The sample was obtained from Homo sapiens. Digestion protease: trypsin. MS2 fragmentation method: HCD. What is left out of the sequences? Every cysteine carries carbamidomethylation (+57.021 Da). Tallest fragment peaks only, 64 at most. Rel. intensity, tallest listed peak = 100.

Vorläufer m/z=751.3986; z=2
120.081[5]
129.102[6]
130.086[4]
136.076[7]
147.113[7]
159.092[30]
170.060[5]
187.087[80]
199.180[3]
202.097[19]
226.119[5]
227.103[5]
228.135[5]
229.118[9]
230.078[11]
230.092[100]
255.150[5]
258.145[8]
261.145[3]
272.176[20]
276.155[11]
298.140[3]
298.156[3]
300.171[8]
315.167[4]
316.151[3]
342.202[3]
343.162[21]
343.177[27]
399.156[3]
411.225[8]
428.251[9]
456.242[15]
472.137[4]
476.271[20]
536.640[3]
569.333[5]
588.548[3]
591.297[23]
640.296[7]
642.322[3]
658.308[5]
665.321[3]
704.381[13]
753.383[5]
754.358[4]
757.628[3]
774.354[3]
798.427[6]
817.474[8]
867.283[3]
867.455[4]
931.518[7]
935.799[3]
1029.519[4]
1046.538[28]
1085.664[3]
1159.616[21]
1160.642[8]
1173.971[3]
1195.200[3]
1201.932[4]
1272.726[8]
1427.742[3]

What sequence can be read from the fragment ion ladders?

The precursor at m/z 751.3986 with charge 2+ has a neutral mass of 1500.783 Da.

y fragments, read from the C-terminus, starting with one water and one proton (19.018):
y1 147.113: +128.095 = K
y2 276.155: +129.042 = E
y4 476.271: +200.116 = perhaps L/I + S, or T + V (order unknown)
y5 591.297: +115.026 = D
y6 704.381: +113.084 = L/I
y7 817.474: +113.093 = L/I
y8 931.518: +114.044 = N
y9 1046.538: +115.020 = D
y10 1159.616: +113.078 = L/I
Difference between MH+ and the last y ion: 342.17 = perhaps R + W (order unknown)

With a proton (1.007) as the starting point, the b ladder from the N-terminus reads:
b 230.092: +229.085 = perhaps D + N (order unknown)
b 343.177: +113.085 = L/I

Sequence with mass gaps: {229.085}LLDNLLD{200.116}EK. L stands for leucine or isoleucine, which have the same mass.

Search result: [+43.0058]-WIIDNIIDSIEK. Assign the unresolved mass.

229.085: [+43.0058]-W, 229.085 by calculation
200.116: SI, 200.116 by calculation
The peptide's calculated mass is 1500.782 Da.

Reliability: firm
Fragment annotation:
230.092  b1
159.092  immonium W
1046.538  y9
343.177  b2
591.297  y5
343.162  int IDN
1159.616  y10
476.271  y4
202.097  a1
456.242  int IIDN
704.381  y6
230.078  int DN
276.155  y2
229.118  int ID
817.474  y7
258.145  y2-H2O
931.518  y8
147.113  y1
129.102  y1-H2O
228.135  int NI
130.086  y1-NH3
1029.519  y9-NH3
316.151  int IDS
298.140  int IDS-H2O
342.202  int IID